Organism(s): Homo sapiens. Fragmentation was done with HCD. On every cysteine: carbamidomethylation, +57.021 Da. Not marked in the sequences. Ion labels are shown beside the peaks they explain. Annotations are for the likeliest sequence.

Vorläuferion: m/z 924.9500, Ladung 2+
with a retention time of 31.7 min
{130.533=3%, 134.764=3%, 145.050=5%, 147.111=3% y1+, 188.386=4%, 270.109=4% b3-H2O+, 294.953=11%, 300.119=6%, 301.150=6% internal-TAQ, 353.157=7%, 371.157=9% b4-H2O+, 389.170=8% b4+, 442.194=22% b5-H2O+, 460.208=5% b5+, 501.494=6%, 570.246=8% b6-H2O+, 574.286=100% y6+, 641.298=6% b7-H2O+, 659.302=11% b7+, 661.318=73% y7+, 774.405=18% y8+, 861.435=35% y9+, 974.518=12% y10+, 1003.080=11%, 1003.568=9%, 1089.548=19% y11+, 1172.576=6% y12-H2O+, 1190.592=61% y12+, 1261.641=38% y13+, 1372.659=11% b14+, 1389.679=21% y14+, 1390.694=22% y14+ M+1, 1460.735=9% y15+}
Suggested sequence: ASETAQATDLSLSPGGESK (prob. 99%)
Share of listed intensity explained: 89%
Source protein: Proline-rich transmembrane protein 2 (PRRT2, Q7Z6L0)